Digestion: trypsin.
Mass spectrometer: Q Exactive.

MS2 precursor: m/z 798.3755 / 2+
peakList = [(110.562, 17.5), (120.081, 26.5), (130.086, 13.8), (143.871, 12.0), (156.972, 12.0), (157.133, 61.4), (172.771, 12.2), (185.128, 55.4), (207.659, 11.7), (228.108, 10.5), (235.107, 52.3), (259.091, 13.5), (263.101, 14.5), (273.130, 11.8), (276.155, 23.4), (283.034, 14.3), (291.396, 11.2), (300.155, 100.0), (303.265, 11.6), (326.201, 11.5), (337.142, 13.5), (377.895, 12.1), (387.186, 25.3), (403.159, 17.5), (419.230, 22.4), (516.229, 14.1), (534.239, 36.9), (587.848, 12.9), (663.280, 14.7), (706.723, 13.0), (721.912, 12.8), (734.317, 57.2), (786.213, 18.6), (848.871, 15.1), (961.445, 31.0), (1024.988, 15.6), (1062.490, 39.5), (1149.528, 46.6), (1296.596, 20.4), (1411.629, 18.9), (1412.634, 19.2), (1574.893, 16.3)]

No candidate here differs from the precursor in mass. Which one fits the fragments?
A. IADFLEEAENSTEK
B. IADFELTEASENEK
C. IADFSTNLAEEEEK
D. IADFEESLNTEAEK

Selected: C, IADFSTNLAEEEEK. Matched b and y ions: 6 for A, 6 for B, 11 for C and 6 for D.

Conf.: 99%
Peak assignments: 300.155 = b3, 157.133 = a2, 734.317 = y6, 185.128 = b2, 235.107 = int. FS, 1149.528 = y10, 1062.490 = b10, 534.239 = y4, 961.445 = y8, 120.081 = F immonium, 387.186 = y3-18, 276.155 = y2, 1296.596 = y11, 1412.634 = y12 isotope, 1411.629 = y12, 663.280 = y5, 263.101 = int. DF, 516.229 = y4-18, 130.086 = y1-17, 259.091 = int. EE